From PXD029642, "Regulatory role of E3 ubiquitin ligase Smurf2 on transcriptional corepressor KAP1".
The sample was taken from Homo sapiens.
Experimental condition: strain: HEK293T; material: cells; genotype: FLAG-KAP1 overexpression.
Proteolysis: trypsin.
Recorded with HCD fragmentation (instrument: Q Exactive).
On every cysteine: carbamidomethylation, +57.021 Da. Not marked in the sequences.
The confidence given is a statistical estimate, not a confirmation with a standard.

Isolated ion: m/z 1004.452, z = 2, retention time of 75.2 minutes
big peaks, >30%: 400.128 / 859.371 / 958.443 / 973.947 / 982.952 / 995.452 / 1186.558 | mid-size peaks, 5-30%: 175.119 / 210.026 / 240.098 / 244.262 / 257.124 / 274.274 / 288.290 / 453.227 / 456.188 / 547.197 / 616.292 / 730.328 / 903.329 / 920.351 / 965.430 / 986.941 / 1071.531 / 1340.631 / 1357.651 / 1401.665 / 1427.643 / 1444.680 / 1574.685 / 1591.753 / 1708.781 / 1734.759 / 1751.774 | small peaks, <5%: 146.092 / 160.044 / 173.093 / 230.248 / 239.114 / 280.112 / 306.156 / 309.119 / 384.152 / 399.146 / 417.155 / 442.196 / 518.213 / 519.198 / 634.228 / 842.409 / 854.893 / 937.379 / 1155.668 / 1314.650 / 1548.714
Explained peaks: {"y_7": 958.443, "y_6": 859.371, "precursor-H2O 2+": 995.452, "y_9": 1186.558, "b_3-NH3": 400.128, "y_8": 1071.531, "y_5": 730.328, "b_2": 257.124, "y_11-NH3": 1427.643, "y_3": 453.227, "b_4-NH3": 547.197, "y_11": 1444.680, "y_1": 175.119, "y_10": 1357.651, "b_2-NH3": 240.098, "y_13-NH3": 1734.759, "y_12": 1591.753, "y_10-NH3": 1340.631, "b_7-NH3": 920.351, "y_4": 616.292, "y_13": 1751.774, "b_3": 417.155, "b_5-NH3": 634.228, "b_2-H2O": 239.114, "y_2": 306.156, "b_3-H2O": 399.146, "b_7": 937.379}
Candidate sequences:
* QQCFSK[+43.0058]DIVENYFMR - highly likely, 90%
Modified residues: carbamylation on K6; Molecular formula: C87H130N24O27S2; Intensity explained: 59%; Bond coverage: 13 of 14; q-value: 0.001; Source protein: Transcription intermediary factor 1-beta (TRIM28, Q13263); Protein positions: 122-136; Precursor neutral mass: 2006.889 Da; Residues whose order the peaks leave open: none